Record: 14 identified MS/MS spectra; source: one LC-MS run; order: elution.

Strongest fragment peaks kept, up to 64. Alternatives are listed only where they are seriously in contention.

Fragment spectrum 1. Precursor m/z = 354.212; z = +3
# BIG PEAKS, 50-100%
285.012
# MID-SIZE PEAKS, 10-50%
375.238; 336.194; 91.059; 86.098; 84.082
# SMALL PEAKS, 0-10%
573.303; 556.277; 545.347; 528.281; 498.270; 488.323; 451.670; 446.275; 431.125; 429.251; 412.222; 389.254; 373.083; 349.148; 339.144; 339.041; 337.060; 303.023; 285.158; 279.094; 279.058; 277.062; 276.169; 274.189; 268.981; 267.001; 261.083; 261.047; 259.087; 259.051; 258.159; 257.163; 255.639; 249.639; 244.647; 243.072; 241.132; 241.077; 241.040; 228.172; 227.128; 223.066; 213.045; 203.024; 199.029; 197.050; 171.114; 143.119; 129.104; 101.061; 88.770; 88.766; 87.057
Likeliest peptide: KVSNSGITRV
Posterior probability: 99%
Could also be: nothing close
Matched intensity: 24% | Protein match: T-complex protein 1 subunit delta (CCT4, P50991) | Protein positions: 232-241
Labelled peaks: imm. K-NH3 84.082 | imm. L/I 86.098 | imm. N 87.057 | b2+ 228.172 | b5-H2O++ 249.639 | y2-NH3+ 257.163 | y2+ 274.189 | y3+ 375.238 | b4-NH3+ 412.222 | b4+ 429.251 | y4+ 488.323 | b5-H2O+ 498.270 | y5+ 545.347 | b6-NH3+ 556.277 | b6+ 573.303

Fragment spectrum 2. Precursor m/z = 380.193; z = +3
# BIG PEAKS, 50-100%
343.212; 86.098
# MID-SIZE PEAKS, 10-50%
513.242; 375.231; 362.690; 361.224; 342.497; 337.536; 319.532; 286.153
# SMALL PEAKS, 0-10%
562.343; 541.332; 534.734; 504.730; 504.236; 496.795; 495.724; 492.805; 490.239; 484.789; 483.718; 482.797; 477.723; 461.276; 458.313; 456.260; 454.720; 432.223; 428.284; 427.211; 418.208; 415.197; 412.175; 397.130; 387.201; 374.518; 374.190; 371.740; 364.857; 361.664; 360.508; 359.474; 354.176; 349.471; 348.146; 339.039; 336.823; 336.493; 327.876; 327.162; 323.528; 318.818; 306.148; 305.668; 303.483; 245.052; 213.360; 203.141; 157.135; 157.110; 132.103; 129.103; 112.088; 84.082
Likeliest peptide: RELENFM[Oxidation]AI
Posterior probability: 90%
Could also be: nothing close
Matched intensity: 19%
Labelled peaks: imm. L/I 86.098 | imm. R-NH3 112.088 | y1+ 132.103 | y2+ 203.141 | b2+ 286.153 | prec-H2O+++ 374.190 | prec-NH3+++ 374.518 | b8-NH3++ 495.724 | b8++ 504.236

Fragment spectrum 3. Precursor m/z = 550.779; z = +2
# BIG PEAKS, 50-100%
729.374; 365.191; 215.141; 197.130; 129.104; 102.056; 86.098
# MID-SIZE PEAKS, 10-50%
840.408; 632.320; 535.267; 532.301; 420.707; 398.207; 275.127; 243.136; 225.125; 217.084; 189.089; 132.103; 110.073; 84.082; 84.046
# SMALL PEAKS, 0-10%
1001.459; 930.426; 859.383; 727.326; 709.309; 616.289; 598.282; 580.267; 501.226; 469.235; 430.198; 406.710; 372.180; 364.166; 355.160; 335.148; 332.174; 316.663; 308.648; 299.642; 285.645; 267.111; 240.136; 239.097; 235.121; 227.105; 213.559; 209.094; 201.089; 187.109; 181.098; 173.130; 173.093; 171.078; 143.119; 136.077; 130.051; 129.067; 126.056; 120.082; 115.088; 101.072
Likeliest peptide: EIEPPHHEL
Posterior probability: 99%
Could also be: nothing close
Matched intensity: 62% | Protein match: STE20-like serine/threonine-protein kinase (SLK, Q9H2G2) | Protein positions: 230-238
Labelled peaks: imm. E-H2O 84.046 | imm. L/I 86.098 | a1+ 102.056 | imm. H 110.073 | y1+ 132.103 | internal EP-H2O 209.094 | a2+ 215.141 | b2-H2O+ 225.125 | internal EP 227.105 | internal PH 235.121 | b2+ 243.136 | internal HE 267.111 | internal HH 275.127 | y5++ 316.663 | internal PPH 332.174 | y6++ 365.191 | b3+ 372.180 | y3+ 398.207 | b7++ 420.707 | b4+ 469.235 | internal PHHE 501.226 | y4+ 535.267 | internal PPHHE 598.282 | y5+ 632.320 | y6+ 729.374 | b7+ 840.408

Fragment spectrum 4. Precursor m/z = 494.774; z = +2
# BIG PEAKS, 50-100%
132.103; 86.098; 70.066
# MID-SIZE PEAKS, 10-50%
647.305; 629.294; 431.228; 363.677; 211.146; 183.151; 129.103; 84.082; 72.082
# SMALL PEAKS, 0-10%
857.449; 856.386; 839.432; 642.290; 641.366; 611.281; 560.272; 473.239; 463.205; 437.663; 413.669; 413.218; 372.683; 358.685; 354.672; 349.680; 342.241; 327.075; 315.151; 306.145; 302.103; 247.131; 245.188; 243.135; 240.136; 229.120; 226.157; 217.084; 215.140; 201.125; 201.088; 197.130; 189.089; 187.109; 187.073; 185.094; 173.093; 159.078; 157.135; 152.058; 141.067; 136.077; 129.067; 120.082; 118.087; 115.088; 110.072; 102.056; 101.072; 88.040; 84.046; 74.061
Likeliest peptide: SEKGASSPLI
Posterior probability: 99%
Could also be: nothing close
Matched intensity: 69%
Labelled peaks: imm. P 70.066 | imm. E-H2O 84.046 | imm. K-NH3 84.082 | imm. L/I 86.098 | internal GA-CO 101.072 | imm. E 102.056 | internal GA 129.067 | y1+ 132.103 | internal AS-H2O 141.067 | internal AS 159.078 | internal PL-CO 183.151 | internal SP 185.094 | a2+ 189.089 | internal PL 211.146 | b2+ 217.084 | y2+ 245.188 | b7-H2O++ 315.151 | y3+ 342.241 | b8-H2O++ 363.677 | b8++ 372.683 | b5+ 473.239 | b6+ 560.272 | b7-H2O+ 629.294 | b7+ 647.305 | b9-H2O+ 839.432 | b9+ 857.449

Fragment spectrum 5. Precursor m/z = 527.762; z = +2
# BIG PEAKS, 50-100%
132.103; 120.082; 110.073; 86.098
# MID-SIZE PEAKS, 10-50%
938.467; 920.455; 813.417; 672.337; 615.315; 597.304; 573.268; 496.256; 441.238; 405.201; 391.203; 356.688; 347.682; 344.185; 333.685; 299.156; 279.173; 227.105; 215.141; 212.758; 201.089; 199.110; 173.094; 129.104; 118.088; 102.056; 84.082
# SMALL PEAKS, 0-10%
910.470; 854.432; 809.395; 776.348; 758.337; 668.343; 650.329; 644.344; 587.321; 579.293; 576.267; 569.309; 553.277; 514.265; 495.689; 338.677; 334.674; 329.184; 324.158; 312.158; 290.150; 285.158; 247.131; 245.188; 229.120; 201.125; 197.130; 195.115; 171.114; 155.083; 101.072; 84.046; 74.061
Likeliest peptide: AETKDSGSFL
Posterior probability: 90%
Could also be: nothing close
Matched intensity: 37% | Protein match: Divergent protein kinase domain 2A (DIPK2A, Q8NDZ4) | Protein positions: 184-193
Labelled peaks: imm. T 74.061 | imm. E-H2O 84.046 | imm. K-NH3 84.082 | imm. L/I 86.098 | imm. E 102.056 | imm. F 120.082 | y1+ 132.103 | a2+ 173.094 | b2+ 201.089 | y2+ 279.173 | b8-H2O+ 758.337 | b8+ 776.348 | y8+ 854.432

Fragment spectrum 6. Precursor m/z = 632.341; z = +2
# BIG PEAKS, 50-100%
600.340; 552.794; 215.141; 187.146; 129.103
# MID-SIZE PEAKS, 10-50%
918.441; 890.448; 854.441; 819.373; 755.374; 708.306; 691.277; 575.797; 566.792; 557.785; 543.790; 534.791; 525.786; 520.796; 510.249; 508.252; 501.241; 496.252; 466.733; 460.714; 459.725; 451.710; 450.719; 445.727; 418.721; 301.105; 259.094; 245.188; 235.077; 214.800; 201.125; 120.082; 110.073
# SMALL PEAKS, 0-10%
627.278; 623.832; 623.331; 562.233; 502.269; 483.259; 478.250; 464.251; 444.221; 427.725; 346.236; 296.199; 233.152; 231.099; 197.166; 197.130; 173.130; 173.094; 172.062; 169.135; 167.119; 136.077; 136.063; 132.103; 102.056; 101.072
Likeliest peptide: REM[Oxidation]EEKVTLL
Posterior probability: 99%
Could also be: nothing close
Matched intensity: 38% | Protein match: Serine/threonine-protein kinase Nek9 (NEK9, Q8TD19) | Protein positions: 313-322
Labelled peaks: imm. E 102.056 | y1+ 132.103 | y2+ 245.188 | y3+ 346.236 | b7-H2O++ 450.719 | b7++ 459.725 | b8-H2O++ 501.241 | b8++ 510.249 | b9-H2O++ 557.785 | b4+ 562.233 | b9++ 566.792 | prec-CH4SO++ 600.340 | prec-H2O++ 623.331 | prec-NH3++ 623.832 | b5-CH4SO+ 627.278 | b5+ 691.277 | b6-CH4SO+ 755.374 | b6+ 819.373 | b7-CH4SO+ 854.441 | a7+ 890.448 | b7+ 918.441

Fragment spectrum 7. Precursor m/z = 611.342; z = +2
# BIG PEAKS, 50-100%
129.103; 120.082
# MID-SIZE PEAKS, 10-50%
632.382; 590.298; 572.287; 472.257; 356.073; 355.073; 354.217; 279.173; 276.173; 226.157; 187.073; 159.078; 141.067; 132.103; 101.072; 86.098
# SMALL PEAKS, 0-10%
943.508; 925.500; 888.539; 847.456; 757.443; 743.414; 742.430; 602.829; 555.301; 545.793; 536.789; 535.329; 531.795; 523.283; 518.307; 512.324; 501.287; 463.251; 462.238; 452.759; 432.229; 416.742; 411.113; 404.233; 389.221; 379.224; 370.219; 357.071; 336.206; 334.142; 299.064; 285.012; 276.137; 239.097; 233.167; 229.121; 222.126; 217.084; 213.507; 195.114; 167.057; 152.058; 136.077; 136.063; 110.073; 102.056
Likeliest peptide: GEFKQPKQFI
Posterior probability: 99%
Could also be: nothing close
Matched intensity: 57% | Protein match: Enhancer of polycomb homolog 2 (EPC2, Q52LR7) | Protein positions: 92-101
Labelled peaks: imm. L/I 86.098 | imm. Q 101.072 | imm. E 102.056 | imm. F 120.082 | y1+ 132.103 | a2+ 159.078 | b2+ 187.073 | internal PK 226.157 | internal QF 276.137 | internal FK 276.173 | y2+ 279.173 | b3+ 334.142 | internal KQP 354.217 | y3-H2O+ 389.221 | internal FKQ 404.233 | b4+ 462.238 | b8-H2O++ 463.251 | b8++ 472.257 | internal FKQP 501.287 | y8++ 518.307 | y4+ 535.329 | b9-H2O++ 536.789 | b9++ 545.793 | b5-H2O+ 572.287 | b5+ 590.298 | prec-NH3++ 602.829 | y5+ 632.382 | y6-NH3+ 743.414 | y7+ 888.539 | b8-H2O+ 925.500 | b8+ 943.508

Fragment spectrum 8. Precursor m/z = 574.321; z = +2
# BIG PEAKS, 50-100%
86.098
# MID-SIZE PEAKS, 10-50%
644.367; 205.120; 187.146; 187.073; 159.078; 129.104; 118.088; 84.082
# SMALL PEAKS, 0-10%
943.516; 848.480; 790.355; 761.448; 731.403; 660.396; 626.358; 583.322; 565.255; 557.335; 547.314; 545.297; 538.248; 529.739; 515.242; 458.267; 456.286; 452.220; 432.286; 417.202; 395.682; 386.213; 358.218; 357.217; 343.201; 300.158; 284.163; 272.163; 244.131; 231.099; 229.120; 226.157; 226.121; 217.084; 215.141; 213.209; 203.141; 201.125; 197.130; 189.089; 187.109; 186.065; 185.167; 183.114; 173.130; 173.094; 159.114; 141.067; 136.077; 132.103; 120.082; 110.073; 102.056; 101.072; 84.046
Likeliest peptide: GEISTIDKVSV
Posterior probability: 99%
Could also be: nothing close
Matched intensity: 66% | Protein match: Prolyl 4-hydroxylase subunit alpha-1 (P4HA1, P13674) | Protein positions: 197-207
Labelled peaks: imm. E-H2O 84.046 | imm. K-NH3 84.082 | imm. L/I 86.098 | imm. E 102.056 | y1+ 118.088 | a2+ 159.078 | internal IS-CO 173.130 | internal IS-H2O 183.114 | b2+ 187.073 | y2-H2O+ 187.109 | internal TI-CO 187.146 | internal ST 189.089 | internal TI-H2O 197.130 | internal IS 201.125 | y2+ 205.120 | internal TI 215.141 | internal ID 229.120 | internal DK 244.131 | a3+ 272.163 | b3+ 300.158 | internal DKV 343.201 | internal IDK 357.217 | internal STID 417.202 | y4+ 432.286 | internal IDKV 456.286 | internal TIDK 458.267 | y5+ 547.314 | y6+ 660.396 | y7+ 761.448 | y8+ 848.480 | b9+ 943.516

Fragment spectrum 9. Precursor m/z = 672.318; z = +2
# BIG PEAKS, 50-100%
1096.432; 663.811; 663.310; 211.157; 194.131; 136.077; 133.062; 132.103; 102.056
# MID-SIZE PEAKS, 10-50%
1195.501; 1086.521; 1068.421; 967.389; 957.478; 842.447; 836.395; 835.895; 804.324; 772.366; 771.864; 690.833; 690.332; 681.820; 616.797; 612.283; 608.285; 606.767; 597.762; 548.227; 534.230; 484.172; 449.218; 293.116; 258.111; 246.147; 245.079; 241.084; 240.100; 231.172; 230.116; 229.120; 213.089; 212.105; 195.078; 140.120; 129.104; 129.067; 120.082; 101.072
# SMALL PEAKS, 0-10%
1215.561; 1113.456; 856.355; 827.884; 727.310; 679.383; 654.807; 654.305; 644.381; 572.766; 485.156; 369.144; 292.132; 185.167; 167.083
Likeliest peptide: QEEDYRYEVL
Posterior probability: 99%
Could also be: nothing close
Matched intensity: 61% | Protein match: E3 ubiquitin-protein ligase ARIH1 (ARIH1, Q9Y4X5) | Protein positions: 95-104
Labelled peaks: a1+ 101.072 | imm. E 102.056 | y1+ 132.103 | imm. Y 136.077 | internal EV 229.120 | a2+ 230.116 | y2+ 231.172 | b2-H2O+ 240.100 | b2-NH3+ 241.084 | internal ED 245.079 | b2+ 258.111 | internal YE 293.116 | b3-H2O+ 369.144 | internal RYE 449.218 | b4-H2O+ 484.172 | b4-NH3+ 485.156 | b8-H2O++ 548.227 | b9-H2O++ 597.762 | b9++ 606.767 | y9++ 608.285 | internal YRYE 612.283 | prec-H2O++ 663.310 | prec-H2O++ iso1 663.811 | y5+ 679.383 | b6-NH3+ 804.324 | y6+ 842.447 | y7+ 957.478 | b7-NH3+ 967.389 | y8+ 1086.521 | b8-NH3+ 1096.432 | b8+ 1113.456 | b9-NH3+ 1195.501 | y9+ 1215.561

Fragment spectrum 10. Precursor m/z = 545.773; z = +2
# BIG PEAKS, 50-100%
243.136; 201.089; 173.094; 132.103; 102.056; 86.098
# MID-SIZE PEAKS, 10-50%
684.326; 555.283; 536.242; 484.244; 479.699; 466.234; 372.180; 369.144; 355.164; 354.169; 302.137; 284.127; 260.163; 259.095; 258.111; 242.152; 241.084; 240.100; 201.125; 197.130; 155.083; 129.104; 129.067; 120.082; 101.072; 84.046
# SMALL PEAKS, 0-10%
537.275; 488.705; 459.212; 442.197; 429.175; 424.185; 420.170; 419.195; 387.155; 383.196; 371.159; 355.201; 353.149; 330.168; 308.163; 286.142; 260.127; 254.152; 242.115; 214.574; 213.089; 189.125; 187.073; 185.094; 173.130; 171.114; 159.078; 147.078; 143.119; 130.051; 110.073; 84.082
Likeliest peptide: AETASLEEQL
Posterior probability: 90%
Could also be: nothing close
Matched intensity: 71% | Protein match: ADP-ribosylation factor-like protein 6-interacting protein 1 (ARL6IP1, Q15041) | Protein positions: 14-23
Labelled peaks: imm. E-H2O 84.046 | imm. L/I 86.098 | imm. Q 101.072 | imm. E 102.056 | y1+ 132.103 | internal AS 159.078 | a2+ 173.094 | internal SL-CO 173.130 | b2+ 201.089 | internal SL 201.125 | internal EQ-H2O 240.100 | internal EE-H2O 241.084 | internal TAS-H2O 242.115 | y2-H2O+ 242.152 | y2-NH3+ 243.136 | internal EQ 258.111 | internal EE 259.095 | internal TAS 260.127 | y2+ 260.163 | b3-H2O+ 284.127 | b3+ 302.137 | internal SLE 330.168 | b4-H2O+ 355.164 | internal EEQ-H2O 369.144 | y3-NH3+ 372.180 | internal EEQ 387.155 | b5-H2O+ 442.197 | internal SLEE 459.212 | b6-H2O+ 555.283 | b7-H2O+ 684.326

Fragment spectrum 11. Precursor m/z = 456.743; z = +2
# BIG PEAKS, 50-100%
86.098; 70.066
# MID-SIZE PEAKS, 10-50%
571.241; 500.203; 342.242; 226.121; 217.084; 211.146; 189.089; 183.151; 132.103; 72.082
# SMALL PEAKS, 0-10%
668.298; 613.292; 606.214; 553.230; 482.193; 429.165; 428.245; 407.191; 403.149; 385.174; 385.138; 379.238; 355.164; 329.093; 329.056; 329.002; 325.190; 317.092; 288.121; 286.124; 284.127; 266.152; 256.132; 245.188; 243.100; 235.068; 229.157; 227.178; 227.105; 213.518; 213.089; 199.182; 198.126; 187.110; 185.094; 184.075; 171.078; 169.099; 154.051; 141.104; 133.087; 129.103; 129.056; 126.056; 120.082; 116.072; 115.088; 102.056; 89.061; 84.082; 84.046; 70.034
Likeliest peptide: SEADPAPLL
Posterior probability: 99%
Could also be: nothing close
Matched intensity: 72% | Protein match: RING finger protein 215 (RNF215, Q9Y6U7) | Protein positions: 81-89
Labelled peaks: imm. P 70.066 | imm. E-H2O 84.046 | imm. L/I 86.098 | imm. E 102.056 | y1+ 132.103 | internal PA-CO 141.104 | internal PA 169.099 | internal PL-CO 183.151 | internal DP-CO 185.094 | a2+ 189.089 | internal PL 211.146 | internal DP 213.089 | b2+ 217.084 | y2-H2O+ 227.178 | y2+ 245.188 | internal PAP 266.152 | internal ADP 284.127 | b3+ 288.121 | y3+ 342.242 | internal ADPA 355.164 | internal PAPL 379.238 | b4-H2O+ 385.138 | b4+ 403.149 | b5-H2O+ 482.193 | b5+ 500.203 | b6-H2O+ 553.230 | b6+ 571.241 | b7+ 668.298

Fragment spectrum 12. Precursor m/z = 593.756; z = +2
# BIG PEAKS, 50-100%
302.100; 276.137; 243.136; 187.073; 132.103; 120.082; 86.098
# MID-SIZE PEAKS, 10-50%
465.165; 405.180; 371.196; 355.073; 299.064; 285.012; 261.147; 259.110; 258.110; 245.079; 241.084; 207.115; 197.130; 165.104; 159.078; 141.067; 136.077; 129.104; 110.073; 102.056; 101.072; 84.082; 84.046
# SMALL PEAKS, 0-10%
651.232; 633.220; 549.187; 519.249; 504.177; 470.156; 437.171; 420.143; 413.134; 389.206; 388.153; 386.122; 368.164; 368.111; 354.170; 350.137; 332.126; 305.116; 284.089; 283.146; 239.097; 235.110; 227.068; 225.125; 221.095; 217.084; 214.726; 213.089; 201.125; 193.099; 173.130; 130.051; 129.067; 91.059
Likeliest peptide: GEDEGYFQEL
Posterior probability: 99%
Could also be: nothing close
Matched intensity: 71% | Protein match: Nucleotide exchange factor SIL1 (SIL1, Q9H173) | Protein positions: 440-449
Labelled peaks: imm. E-H2O 84.046 | imm. L/I 86.098 | imm. Q 101.072 | imm. E 102.056 | imm. F 120.082 | y1+ 132.103 | imm. Y 136.077 | a2+ 159.078 | b2+ 187.073 | internal GY-CO 193.099 | internal ED-CO 217.084 | internal GY 221.095 | internal ED-H2O 227.068 | y2-H2O+ 243.136 | internal ED 245.079 | internal QE 258.110 | y2+ 261.147 | internal FQ 276.137 | b3-H2O+ 284.089 | b3+ 302.100 | internal EGY-H2O 332.126 | internal EGY 350.137 | internal GYF 368.164 | y3-H2O+ 371.196 | y3+ 389.206 | internal FQE 405.180 | b4-H2O+ 413.134 | internal DEGY 465.165 | b5-H2O+ 470.156 | y4-NH3+ 519.249 | b6-H2O+ 633.220 | b6+ 651.232

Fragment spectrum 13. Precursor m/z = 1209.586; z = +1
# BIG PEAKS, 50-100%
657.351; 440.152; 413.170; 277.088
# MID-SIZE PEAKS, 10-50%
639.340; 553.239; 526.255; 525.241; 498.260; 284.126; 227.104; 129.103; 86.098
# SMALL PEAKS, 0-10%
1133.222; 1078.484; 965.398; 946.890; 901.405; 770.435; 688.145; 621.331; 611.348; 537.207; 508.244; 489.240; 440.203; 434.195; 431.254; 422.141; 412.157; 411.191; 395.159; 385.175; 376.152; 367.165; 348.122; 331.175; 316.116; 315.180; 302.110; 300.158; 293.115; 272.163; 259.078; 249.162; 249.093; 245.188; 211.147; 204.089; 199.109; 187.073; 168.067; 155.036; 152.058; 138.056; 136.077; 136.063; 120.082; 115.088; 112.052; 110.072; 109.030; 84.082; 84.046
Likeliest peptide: M[Oxidation]EYIPEGEIL
Posterior probability: 99%
Could also be: nothing close
Matched intensity: 76% | Protein match: Serine-threonine kinase receptor-associated protein (STRAP, Q9Y3F4) | Protein positions: 189-198
Labelled peaks: imm. E-H2O 84.046 | imm. L/I 86.098 | imm. Y 136.077 | internal EG 187.073 | internal PE-CO 199.109 | internal IP 211.147 | internal PE 227.104 | y2+ 245.188 | a2+ 249.093 | b2+ 277.088 | internal PEG 284.126 | internal EY 293.115 | internal GEI 300.158 | internal EGE 316.116 | b3-CH4SO+ 376.152 | a3+ 412.157 | internal PEGE 413.170 | y4+ 431.254 | b3+ 440.152 | b4-CH4SO+ 489.240 | a4+ 525.241 | internal PEGEI 526.255 | b4+ 553.239 | y6-H2O+ 639.340 | y6+ 657.351 | y7+ 770.435 | b8-CH4SO+ 901.405 | b8+ 965.398 | b9+ 1078.484

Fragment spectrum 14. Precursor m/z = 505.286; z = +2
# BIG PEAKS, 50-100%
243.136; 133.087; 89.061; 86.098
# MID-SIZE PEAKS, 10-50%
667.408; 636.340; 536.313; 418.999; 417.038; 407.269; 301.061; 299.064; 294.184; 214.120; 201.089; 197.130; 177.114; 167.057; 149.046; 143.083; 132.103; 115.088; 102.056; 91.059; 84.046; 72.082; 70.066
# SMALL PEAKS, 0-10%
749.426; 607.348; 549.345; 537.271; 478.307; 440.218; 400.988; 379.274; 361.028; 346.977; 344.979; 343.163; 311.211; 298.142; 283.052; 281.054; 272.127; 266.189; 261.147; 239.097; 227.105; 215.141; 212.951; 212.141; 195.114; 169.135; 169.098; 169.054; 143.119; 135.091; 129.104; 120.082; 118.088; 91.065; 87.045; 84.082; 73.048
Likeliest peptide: AAAEPPVIEL
Posterior probability: 99%
Could also be: nothing close
Matched intensity: 50% | Protein match: T-cell acute lymphocytic leukemia protein 1 (TAL1, P17542) | Protein positions: 45-54
Labelled peaks: imm. P 70.066 | imm. V 72.082 | imm. E-H2O 84.046 | imm. L/I 86.098 | imm. E 102.056 | a2+ 115.088 | y1+ 132.103 | b2+ 143.083 | b3+ 214.120 | y2-H2O+ 243.136 | y2+ 261.147 | internal AAE 272.127 | internal PPV 294.184 | internal AEP 298.142 | b4+ 343.163 | internal PPVI 407.269 | b5+ 440.218 | internal PPVIE 536.313 | b6+ 537.271 | b7+ 636.340 | y6+ 667.408 | b8+ 749.426

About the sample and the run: Species of origin: Homo sapiens. Recorded for this sample: strain: HAP1; material: cultured cells; extract: HLA class I immunopeptides (W6/32 immunoprecipitation). The analysis was done without digesting the sample with a protease. The instrument in this experiment was Q Exactive HF; ions were fragmented by HCD.